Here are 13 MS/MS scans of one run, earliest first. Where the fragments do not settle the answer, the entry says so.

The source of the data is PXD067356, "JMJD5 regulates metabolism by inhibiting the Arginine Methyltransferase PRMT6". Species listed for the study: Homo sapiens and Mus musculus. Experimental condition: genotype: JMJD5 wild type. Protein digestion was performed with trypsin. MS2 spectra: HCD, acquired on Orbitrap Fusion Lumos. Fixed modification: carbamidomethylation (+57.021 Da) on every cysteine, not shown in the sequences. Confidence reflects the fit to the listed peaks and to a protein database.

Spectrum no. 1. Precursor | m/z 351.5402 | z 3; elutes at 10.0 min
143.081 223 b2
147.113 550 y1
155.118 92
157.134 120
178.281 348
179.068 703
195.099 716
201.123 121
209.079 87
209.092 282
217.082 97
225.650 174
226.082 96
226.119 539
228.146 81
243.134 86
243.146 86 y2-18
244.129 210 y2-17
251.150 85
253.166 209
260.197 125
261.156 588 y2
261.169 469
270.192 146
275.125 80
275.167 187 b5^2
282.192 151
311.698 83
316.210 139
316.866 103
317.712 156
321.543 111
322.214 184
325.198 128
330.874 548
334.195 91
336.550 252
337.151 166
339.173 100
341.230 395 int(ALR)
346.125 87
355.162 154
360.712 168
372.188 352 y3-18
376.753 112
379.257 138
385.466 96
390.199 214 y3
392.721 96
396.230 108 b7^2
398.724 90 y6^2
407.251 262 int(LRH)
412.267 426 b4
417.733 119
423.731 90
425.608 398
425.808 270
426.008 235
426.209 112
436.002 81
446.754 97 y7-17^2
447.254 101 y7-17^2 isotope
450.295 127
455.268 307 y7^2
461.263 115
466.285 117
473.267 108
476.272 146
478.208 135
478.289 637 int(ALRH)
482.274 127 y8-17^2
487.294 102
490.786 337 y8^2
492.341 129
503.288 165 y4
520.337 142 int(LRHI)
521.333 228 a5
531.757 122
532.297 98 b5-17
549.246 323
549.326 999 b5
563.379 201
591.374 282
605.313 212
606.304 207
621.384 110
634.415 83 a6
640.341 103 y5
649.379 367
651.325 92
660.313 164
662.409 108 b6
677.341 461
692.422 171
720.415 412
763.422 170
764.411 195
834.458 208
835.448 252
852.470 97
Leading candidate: AALRHIENK via the M+1 peak
Confidence: 99%
Backbone bonds with an ion: 8 of 8

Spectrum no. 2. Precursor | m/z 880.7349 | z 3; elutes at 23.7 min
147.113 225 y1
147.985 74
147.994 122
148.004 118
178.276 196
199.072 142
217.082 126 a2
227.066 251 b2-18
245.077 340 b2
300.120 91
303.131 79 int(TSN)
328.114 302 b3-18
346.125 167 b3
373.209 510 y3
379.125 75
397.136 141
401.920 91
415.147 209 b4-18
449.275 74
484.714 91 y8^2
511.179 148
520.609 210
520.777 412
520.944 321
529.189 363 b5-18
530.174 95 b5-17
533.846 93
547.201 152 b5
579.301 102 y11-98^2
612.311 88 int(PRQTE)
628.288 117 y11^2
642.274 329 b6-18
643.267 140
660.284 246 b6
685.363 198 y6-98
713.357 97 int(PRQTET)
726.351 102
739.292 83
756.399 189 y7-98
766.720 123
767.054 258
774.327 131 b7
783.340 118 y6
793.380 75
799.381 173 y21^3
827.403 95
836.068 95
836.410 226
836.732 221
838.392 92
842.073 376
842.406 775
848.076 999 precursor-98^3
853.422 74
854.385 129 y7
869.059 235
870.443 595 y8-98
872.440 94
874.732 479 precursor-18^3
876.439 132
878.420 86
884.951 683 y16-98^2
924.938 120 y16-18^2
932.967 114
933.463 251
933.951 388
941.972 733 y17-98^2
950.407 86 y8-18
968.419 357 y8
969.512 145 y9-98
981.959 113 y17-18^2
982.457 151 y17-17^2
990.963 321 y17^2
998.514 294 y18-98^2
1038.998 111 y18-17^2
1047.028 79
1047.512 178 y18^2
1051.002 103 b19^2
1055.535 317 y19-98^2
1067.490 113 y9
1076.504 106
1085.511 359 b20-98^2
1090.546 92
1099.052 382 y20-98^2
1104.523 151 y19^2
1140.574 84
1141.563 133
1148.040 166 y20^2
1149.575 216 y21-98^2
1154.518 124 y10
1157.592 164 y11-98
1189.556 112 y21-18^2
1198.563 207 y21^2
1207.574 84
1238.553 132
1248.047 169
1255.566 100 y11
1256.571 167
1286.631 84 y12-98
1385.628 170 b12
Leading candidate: EDTSNINPRQTETSVNASRS[+79.9663]PEK
Confidence: 98%
Backbone bonds with an ion: 15 of 22

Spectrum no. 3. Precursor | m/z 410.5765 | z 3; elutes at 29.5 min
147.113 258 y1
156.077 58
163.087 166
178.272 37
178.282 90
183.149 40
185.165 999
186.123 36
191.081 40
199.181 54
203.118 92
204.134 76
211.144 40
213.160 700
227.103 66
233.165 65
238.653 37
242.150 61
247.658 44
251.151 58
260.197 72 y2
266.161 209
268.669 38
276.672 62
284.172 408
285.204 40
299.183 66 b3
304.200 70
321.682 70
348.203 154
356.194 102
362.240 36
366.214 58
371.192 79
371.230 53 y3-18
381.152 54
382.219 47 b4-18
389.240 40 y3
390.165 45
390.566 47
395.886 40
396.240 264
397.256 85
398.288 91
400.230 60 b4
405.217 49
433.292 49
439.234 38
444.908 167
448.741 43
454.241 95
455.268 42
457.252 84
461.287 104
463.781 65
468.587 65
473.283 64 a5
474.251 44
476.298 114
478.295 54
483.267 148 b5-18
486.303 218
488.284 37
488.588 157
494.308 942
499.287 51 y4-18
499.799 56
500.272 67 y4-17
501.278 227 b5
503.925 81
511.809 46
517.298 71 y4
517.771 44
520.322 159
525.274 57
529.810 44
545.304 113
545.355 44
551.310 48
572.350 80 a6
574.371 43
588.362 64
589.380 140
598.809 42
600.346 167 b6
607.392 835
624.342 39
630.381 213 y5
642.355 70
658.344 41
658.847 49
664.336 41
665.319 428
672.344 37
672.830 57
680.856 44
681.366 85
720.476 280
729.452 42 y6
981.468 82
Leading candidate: RAATTVLQELK
Confidence: 90%
Backbone bonds with an ion: 8 of 10

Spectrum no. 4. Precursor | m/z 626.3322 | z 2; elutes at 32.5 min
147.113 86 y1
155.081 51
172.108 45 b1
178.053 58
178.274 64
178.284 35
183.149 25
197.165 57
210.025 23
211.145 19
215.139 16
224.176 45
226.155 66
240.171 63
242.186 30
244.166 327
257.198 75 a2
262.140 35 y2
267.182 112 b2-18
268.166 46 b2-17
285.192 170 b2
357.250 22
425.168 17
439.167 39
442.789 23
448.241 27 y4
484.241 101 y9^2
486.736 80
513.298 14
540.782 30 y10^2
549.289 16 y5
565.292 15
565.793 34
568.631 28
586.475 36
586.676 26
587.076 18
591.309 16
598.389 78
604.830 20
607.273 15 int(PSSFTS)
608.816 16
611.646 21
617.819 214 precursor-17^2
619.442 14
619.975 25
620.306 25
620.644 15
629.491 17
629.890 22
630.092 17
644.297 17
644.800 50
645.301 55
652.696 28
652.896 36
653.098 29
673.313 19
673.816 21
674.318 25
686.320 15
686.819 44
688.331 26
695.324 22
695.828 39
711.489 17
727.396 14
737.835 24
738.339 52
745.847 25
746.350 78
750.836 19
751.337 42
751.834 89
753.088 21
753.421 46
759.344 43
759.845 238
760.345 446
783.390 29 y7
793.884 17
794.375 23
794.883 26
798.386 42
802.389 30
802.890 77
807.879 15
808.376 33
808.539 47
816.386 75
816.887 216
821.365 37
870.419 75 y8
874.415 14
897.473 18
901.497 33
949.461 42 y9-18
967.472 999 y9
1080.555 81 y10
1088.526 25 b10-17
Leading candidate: [+43.0058]-KIPSSFTSVDK
Confidence: 90%
Backbone bonds with an ion: 8 of 10

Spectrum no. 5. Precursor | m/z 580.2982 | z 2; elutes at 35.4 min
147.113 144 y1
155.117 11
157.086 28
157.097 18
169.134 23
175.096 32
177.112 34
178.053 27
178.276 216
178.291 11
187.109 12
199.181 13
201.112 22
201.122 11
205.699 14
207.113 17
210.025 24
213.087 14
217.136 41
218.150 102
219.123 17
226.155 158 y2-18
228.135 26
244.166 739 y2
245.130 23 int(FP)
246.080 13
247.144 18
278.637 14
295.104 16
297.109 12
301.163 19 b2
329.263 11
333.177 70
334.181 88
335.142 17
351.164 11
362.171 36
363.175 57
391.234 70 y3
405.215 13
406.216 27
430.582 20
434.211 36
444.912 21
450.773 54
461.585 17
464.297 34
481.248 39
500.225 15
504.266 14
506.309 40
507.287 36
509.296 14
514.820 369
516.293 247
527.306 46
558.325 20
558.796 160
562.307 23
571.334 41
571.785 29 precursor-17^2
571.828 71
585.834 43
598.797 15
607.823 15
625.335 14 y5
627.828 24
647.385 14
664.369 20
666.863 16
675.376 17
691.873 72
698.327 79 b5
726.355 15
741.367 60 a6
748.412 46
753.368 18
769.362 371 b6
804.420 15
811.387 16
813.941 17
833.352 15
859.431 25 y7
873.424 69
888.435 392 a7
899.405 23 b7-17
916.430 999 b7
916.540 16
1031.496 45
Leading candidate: [+43.0058]-TRFSYAFPK
Confidence: 60%

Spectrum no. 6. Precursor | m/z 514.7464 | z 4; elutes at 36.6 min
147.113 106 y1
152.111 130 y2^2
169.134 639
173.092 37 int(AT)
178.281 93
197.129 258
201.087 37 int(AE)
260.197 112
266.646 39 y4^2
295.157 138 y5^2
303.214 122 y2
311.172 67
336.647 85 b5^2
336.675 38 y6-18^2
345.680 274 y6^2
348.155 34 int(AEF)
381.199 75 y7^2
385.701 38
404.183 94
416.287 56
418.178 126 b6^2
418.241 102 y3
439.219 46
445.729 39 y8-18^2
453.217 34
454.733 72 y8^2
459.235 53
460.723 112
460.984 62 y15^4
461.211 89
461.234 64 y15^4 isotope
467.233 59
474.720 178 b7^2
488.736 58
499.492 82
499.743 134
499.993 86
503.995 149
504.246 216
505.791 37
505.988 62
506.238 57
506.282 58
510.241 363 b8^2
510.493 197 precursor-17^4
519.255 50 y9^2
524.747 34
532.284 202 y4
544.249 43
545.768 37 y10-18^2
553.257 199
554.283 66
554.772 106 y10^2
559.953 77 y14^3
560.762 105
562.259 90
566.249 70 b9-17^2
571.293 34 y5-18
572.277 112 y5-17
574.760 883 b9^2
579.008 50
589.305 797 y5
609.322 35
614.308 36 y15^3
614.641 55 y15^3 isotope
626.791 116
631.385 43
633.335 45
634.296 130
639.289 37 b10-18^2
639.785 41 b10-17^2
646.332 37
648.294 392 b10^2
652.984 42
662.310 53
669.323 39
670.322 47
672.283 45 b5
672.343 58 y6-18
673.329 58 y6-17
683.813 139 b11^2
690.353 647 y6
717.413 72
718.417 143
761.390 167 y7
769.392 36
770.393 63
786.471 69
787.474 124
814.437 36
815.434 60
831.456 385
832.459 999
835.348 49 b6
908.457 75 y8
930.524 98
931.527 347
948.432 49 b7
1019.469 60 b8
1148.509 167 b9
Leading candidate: [+43.0058]-GDYHRYLAEFATGNDRK
Confidence: 90%
Backbone bonds with an ion: 14 of 16

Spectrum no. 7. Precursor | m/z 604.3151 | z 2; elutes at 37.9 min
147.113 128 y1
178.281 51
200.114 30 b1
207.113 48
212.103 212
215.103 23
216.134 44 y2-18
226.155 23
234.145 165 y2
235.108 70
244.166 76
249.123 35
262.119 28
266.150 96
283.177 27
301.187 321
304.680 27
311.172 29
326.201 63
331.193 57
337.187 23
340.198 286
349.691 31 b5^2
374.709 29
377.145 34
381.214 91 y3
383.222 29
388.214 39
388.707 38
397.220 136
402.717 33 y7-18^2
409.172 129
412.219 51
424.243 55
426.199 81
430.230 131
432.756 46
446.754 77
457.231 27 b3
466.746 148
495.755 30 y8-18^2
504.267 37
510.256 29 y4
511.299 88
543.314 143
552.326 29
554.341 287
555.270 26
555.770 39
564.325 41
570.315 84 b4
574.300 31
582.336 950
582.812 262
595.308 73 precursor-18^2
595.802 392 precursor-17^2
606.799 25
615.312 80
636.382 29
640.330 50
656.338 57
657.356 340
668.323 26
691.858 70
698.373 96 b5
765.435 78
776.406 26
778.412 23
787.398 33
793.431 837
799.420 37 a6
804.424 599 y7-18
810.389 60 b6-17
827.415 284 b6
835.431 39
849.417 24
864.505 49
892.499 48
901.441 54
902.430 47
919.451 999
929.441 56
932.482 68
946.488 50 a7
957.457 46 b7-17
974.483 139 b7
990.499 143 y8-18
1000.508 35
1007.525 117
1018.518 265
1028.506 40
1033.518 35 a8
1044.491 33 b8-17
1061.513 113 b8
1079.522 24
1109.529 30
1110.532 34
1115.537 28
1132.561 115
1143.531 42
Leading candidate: [+43.0058]-RWALQEFSK
Confidence: 75%

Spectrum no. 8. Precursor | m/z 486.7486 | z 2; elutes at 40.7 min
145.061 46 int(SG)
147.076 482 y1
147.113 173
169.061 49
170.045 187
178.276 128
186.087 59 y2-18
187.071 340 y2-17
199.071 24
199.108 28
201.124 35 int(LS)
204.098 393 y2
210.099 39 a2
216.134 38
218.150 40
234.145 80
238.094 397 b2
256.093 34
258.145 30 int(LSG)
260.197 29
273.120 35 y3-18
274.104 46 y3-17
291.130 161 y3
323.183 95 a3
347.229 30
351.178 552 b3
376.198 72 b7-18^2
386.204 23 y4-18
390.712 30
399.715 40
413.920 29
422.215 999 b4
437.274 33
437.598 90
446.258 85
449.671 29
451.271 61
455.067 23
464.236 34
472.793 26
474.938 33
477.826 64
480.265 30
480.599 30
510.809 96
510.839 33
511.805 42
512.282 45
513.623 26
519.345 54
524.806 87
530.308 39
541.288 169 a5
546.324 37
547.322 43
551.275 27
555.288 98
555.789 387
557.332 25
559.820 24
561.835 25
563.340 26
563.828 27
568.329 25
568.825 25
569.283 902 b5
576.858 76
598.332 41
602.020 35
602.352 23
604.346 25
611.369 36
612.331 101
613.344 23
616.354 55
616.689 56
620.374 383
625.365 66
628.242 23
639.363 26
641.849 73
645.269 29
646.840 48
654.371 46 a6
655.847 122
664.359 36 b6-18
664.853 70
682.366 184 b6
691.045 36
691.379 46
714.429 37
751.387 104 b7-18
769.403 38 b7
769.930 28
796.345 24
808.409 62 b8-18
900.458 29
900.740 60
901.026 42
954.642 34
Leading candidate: [+43.0058]-GHLAFLSGQ
Confidence: 90%
Backbone bonds with an ion: 7 of 8

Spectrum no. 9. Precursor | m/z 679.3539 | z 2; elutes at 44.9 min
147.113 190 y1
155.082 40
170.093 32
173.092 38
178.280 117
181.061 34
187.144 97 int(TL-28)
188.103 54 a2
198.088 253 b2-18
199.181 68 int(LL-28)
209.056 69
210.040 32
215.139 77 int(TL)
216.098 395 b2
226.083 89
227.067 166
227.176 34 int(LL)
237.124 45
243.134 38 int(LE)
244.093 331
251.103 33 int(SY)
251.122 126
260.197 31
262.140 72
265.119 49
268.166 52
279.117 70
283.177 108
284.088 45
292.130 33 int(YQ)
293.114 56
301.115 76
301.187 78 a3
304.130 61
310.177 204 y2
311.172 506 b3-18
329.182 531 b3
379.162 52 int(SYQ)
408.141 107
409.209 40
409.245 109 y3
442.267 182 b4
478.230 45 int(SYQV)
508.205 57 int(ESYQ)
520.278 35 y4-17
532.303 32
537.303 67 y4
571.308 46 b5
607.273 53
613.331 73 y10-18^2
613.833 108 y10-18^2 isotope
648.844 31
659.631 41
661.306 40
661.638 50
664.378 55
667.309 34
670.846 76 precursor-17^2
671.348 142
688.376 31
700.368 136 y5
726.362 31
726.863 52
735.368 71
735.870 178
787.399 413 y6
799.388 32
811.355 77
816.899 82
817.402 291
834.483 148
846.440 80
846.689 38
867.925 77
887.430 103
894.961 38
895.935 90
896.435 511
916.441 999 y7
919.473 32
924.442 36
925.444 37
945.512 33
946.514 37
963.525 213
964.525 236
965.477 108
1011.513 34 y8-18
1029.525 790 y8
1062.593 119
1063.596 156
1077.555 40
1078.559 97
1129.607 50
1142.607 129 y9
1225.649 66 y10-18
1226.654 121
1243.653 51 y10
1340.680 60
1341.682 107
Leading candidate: [+43.0058]-ATLLESYQVYK
Confidence: 90%
Backbone bonds with an ion: 10 of 10

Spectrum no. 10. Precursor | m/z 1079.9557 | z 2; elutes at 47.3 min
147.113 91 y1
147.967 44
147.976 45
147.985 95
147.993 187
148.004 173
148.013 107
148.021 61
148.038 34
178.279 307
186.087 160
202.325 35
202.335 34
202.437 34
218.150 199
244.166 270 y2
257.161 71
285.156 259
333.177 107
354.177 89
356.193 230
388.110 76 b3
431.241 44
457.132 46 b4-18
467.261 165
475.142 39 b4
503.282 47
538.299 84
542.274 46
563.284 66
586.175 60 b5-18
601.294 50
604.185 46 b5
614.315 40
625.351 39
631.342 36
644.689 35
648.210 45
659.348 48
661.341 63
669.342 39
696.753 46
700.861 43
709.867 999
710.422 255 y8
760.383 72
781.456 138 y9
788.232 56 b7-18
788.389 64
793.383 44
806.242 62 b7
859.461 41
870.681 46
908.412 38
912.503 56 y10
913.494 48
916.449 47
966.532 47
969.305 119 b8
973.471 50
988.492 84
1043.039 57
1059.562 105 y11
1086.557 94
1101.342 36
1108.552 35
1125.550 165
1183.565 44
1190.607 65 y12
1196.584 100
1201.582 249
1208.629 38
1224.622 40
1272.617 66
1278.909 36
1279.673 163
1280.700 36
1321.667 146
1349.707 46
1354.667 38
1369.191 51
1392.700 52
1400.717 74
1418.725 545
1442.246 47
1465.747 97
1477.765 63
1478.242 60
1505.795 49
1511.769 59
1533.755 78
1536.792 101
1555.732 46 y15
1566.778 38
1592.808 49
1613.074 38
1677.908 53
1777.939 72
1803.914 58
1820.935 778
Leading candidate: [+43.0058]-DNDSESDYMFMAPGAGAIPK
Confidence: 85%
Backbone bonds with an ion: 11 of 19

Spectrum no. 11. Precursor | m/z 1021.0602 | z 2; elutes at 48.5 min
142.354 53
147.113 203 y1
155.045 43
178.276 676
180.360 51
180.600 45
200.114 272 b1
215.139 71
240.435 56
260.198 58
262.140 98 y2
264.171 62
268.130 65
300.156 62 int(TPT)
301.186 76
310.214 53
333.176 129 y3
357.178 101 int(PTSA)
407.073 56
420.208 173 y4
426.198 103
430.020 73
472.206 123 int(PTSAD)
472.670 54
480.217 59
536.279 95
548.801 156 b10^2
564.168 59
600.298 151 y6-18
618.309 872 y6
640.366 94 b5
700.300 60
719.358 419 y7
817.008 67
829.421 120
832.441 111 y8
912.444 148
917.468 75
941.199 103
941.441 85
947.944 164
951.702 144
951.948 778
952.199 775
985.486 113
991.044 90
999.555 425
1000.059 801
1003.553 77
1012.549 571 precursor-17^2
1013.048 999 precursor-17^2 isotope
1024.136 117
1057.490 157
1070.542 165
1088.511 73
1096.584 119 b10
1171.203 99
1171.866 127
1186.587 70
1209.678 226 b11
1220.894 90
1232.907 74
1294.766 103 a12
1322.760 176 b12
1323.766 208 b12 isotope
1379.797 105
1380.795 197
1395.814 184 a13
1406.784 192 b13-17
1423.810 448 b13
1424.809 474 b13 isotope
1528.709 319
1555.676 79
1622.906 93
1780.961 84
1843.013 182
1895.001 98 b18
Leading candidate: [+43.0058]-RPLMVLGSQALLTPTSADK
Confidence: 55%

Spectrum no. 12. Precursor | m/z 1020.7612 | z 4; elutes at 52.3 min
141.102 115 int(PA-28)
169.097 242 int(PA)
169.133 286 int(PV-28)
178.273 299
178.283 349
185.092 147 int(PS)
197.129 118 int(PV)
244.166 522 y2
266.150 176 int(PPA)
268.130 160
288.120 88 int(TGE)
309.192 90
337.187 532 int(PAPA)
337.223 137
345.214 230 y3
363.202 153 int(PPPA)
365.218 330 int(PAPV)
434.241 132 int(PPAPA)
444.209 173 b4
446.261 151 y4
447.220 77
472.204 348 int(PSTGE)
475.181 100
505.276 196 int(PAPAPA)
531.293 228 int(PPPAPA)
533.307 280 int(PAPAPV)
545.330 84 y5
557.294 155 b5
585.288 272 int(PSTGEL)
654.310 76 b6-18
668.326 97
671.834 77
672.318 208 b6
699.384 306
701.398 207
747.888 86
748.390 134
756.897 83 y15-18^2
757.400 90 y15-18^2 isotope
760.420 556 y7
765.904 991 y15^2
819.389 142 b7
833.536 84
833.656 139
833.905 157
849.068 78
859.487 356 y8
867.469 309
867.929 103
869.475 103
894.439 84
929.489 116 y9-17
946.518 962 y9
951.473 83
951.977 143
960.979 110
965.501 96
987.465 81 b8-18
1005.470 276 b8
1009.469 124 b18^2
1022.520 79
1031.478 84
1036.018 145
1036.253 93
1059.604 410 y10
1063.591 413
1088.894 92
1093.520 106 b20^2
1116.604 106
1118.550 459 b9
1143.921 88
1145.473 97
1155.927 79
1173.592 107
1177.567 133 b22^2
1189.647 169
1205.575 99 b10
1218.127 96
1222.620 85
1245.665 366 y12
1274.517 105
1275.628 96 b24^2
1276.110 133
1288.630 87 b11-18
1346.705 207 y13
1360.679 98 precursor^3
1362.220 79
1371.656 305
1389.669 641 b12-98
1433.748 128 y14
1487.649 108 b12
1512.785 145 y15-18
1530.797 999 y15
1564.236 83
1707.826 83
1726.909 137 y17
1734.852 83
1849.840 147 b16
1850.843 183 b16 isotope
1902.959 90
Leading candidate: KAEDLDFWLSTT[+79.9663]PPPAPAPAPAPVPSTGELSVNTVTTPK
Confidence: 55%
Alternative assignments: KAEDLDFWLST[+79.9663]TPPPAPAPAPAPVPSTGELSVNTVTTPK (prob. 25%); KAEDLDFWLS[+79.9663]TTPPPAPAPAPAPVPSTGELSVNTVTTPK (prob. 15%)
The doubt is over which residue is modified.

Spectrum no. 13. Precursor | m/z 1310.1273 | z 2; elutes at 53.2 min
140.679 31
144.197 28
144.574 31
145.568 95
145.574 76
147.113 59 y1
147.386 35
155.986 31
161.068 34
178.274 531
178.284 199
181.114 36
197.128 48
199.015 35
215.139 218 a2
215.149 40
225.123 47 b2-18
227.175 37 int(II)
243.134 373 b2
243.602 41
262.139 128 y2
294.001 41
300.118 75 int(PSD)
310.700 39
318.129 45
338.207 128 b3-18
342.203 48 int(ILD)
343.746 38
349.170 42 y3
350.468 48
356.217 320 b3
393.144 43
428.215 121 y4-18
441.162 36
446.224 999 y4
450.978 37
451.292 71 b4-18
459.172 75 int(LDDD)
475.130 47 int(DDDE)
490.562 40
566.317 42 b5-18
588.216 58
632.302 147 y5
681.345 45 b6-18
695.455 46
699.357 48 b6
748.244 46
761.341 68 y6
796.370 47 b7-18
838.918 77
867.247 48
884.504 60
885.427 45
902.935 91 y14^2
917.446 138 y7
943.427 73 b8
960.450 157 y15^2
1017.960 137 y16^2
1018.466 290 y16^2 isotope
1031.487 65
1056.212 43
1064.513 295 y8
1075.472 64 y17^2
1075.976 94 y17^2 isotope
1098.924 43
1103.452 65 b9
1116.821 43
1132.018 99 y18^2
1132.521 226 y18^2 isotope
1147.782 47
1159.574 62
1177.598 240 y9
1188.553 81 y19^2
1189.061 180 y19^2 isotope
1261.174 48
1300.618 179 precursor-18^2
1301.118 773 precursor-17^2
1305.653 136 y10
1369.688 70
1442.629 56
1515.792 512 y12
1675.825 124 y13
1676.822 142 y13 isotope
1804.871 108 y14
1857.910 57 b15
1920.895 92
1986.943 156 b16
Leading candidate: EIILDDDECPLQIFREWPSDK via the M+1 peak
Confidence: 99%
Backbone bonds with an ion: 18 of 20